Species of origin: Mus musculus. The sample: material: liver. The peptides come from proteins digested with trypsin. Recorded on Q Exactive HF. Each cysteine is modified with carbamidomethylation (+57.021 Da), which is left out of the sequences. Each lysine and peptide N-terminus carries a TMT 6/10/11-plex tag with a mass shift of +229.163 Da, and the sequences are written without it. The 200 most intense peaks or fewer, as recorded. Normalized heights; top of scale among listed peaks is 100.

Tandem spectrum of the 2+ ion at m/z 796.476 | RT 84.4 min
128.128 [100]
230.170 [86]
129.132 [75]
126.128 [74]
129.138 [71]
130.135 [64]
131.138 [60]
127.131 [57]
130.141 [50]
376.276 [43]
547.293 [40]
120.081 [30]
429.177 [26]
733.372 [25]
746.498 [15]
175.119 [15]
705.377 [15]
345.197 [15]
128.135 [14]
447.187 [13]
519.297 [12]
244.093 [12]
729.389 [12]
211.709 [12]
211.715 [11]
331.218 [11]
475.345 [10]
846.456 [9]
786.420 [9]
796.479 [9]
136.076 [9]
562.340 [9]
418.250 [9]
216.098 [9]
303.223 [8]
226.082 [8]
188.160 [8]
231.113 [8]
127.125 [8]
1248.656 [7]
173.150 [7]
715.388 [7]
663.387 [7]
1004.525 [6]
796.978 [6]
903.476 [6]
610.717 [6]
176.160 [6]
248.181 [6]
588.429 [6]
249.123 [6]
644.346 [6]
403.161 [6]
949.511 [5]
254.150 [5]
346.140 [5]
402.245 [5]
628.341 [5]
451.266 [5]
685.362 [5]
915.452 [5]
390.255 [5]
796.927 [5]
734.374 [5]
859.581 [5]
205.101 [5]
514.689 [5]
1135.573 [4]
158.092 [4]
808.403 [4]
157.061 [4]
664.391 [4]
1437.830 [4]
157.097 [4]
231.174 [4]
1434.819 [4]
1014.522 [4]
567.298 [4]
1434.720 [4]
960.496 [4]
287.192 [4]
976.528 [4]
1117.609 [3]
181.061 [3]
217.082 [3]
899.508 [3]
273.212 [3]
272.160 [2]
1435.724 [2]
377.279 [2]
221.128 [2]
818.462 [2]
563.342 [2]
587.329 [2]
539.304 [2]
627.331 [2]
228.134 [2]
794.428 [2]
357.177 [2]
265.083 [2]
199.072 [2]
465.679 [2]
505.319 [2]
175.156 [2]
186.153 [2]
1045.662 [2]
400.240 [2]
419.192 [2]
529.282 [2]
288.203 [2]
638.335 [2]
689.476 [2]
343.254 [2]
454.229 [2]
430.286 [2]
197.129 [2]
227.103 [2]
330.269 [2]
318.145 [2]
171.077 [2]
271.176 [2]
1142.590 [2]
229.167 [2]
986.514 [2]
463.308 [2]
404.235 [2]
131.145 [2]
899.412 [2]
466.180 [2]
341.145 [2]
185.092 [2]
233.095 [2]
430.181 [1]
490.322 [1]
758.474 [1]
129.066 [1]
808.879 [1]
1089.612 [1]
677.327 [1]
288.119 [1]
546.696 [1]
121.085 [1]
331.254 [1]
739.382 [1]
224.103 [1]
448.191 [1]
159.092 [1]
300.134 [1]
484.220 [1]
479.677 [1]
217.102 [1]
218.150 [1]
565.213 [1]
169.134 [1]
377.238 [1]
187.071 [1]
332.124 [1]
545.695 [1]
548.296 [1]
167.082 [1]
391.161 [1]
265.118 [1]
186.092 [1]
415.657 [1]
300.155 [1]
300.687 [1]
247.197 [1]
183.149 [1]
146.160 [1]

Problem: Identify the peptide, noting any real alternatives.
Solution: TSEWIGTLVK
Match probability: 0.99
Alternatives: none found

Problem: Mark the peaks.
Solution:
126.128: reporter ion
127.125: reporter ion
127.131: reporter ion
128.128: reporter ion
128.135: reporter ion
129.132: reporter ion
129.138: reporter ion
130.135: reporter ion
130.141: reporter ion
131.138: reporter ion
131.145: reporter ion
159.092: imm. W
230.170: tag ion
231.174: tag ion isotope
254.150: internal IGT-H2O
272.160: internal IGT
303.223: a1
331.218: b1
376.276: y1
377.279: y1 isotope
390.255: a2
400.240: b2-H2O
403.161: internal SEW
418.250: b2
475.345: y2
519.297: a3
529.282: b3-H2O
547.293: b3
548.296: b3 isotope
588.429: y3
689.476: y4
705.377: a4
733.372: b4
734.374: b4 isotope
746.498: y5
796.479: p(2+)
796.978: p(2+) isotope
818.462: a5
846.456: b5
859.581: y6
903.476: b6
976.528: a7
986.514: b7-H2O
1004.525: b7
1045.662: y7
1089.612: a8
1117.609: b8
Probably co-isolated: DLGEAALNEYLR (2+, m/z 796.93): y1 175.119, y2 288.203, y3 451.266, b4 644.346, b5 715.388, b6 786.420, b7 899.508, y8 949.511, y10 1135.573, b9 1142.590, y11 1248.656